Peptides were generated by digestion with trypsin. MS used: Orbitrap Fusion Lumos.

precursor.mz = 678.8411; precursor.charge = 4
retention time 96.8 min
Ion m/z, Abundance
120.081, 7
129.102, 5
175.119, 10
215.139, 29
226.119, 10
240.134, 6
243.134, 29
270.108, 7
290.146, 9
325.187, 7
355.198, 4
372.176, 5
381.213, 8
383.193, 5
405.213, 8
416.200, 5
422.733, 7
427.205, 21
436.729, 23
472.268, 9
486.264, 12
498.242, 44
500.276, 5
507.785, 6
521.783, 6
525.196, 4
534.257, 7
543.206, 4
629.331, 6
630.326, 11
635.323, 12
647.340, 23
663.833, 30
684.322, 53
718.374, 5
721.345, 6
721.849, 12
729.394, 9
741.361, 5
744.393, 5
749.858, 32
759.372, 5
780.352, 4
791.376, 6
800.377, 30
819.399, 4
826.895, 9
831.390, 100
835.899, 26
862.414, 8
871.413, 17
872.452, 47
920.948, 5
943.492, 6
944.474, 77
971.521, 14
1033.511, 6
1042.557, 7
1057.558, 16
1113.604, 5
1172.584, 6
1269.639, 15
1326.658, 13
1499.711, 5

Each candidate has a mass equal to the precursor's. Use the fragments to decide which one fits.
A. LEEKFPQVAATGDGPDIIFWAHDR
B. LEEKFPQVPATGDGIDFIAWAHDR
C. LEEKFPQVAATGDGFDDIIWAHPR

A = LEEKFPQVAATGDGPDIIFWAHDR. Series b and y, matched ions: 33 for A, 18 for B and 24 for C.

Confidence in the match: confident
Fragment annotation: y6 at 831.390 | y7 at 944.474 | y5 at 684.322 | b7 at 872.452 | y4 at 498.242 | y13^2+ at 749.858 | y14^2+ at 800.377 | y11^2+ at 663.833 | a2 at 215.139 | b2 at 243.134 | y15^2+ at 835.899 | b7^2+ at 436.729 | b5 at 647.340 | y3 at 427.205 | y16^2+ at 871.413 | y8 at 1057.558 | y10 at 1269.639 | b8 at 971.521 | y11 at 1326.658 | y10^2+ at 635.323 | b8^2+ at 486.264 | PQ internal at 226.119 | y1 at 175.119 | y2 at 290.146 | y15-H2O^2+ at 826.895 | y16-H2O^2+ at 862.414 | EKF internal at 405.213 | b9 at 1042.557 | DGP internal at 270.108 | PQV internal at 325.187 | EEKF internal at 534.257 | imm F at 120.081 | y9 at 1172.584 | b5-H2O at 629.331 | b9^2+ at 521.783 | y14-H2O^2+ at 791.376 | y12^2+ at 721.345 | y19^2+ at 1033.511 | y6^2+ at 416.200 | y17^2+ at 920.948 | GPDI internal at 383.193 | b4 at 500.276 | b6 at 744.393 | b3 at 372.176 | b10 at 1113.604 | b16-H2O^2+ at 819.399